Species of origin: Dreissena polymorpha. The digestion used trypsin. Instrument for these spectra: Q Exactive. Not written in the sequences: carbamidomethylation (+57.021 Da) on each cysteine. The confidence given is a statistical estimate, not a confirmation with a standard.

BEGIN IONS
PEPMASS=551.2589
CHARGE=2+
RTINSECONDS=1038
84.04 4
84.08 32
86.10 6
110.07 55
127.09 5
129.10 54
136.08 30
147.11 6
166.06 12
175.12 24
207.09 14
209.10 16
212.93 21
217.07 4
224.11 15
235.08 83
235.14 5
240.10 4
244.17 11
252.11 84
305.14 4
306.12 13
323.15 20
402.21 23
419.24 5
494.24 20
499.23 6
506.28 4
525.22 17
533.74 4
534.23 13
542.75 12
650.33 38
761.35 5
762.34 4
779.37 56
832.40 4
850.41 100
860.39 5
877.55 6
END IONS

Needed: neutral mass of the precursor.
M = (m/z − 1.00728) × 2 = 1100.503 Da.

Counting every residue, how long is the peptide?
A total of 10 residues.

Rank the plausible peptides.
#1 NHAEGSSPFR (secure)

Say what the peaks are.
y1 175.12 | y3 419.24 | y4 506.28 | y6 650.33 | y7 779.37 | y8 850.41 | y9++ 494.24 | b2 252.11 | b3 323.15 | y3-NH3 402.21 | y7-H2O 761.35 | y7-NH3 762.34 | y8-H2O 832.40 | b2-NH3 235.08 | b3-H2O 305.14 | b3-NH3 306.12 | a2 224.11 | prec-NH3++ 542.75 | int. HA 209.10 | immonium E-H2O 84.04 | immonium H 110.07

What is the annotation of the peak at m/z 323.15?
m/z 323.15 represents b3, namely the first 3 residues (NHA), charge 1+.

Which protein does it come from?
Rho GTPase-activating protein 1 (DPMN_040948, A0A9D4CYK0), residues 73 to 82.

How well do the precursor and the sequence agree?
Using the theoretical m/z of 551.2572, one obtains an error of +3.0 ppm.